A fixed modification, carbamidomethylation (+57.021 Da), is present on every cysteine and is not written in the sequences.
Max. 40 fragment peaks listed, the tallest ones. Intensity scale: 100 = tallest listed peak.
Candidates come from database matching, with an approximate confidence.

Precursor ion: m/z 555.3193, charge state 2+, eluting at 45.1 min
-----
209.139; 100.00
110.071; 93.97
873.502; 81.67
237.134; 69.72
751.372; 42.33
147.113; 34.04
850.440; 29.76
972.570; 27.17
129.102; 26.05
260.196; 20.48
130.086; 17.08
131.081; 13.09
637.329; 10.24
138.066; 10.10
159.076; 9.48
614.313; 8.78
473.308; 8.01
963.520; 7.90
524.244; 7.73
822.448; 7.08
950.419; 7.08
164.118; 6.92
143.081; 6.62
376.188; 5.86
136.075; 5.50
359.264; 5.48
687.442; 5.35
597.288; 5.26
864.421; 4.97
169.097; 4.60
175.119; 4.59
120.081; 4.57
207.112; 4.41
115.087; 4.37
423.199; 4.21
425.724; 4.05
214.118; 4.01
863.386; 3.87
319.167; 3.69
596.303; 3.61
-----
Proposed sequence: HVGETLNVLK - 99%
Modifications: none
Chemical formula: C49H84N14O15
Monoisotopic mass: 1108.6241 Da
Explained intensity: 85%
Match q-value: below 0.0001
Protein match: thioredoxin-dependent peroxiredoxin (AXG93_4368s2330, A0A176VZF9)
Taxon: Marchantia polymorpha
Precursor neutral mass: 1108.624 Da
Order not shown by the fragments: G3-E4
Fragment ions:
ion	m/z
a2	209.139
imm H	110.071
y8	873.502
b2	237.134
b7	751.372
y1	147.113
b8	850.440
y9	972.570
y1-18	129.102
y2	260.196
y1-17	130.086
b6	637.329
y4	473.308
b9	963.520
b5	524.244
a8	822.448
b7^2	376.188
y3	359.264
y6	687.442
b4	423.199
b8^2	425.724
int. NV	214.118
b6^2	319.167

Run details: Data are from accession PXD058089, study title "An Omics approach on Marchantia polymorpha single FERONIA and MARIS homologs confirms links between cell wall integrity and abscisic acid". Sample from Marchantia polymorpha. The sample: run type: fraction series; material: thallus with rhizoids; pooled conditions: Tak-1, Tak-2, Mpfer-1, Mpmri-1; extract: strong cation exchange fractionation; fraction: SCX fraction 8. enzyme=trypsin. How were the spectra acquired? On Q Exactive Plus, using HCD.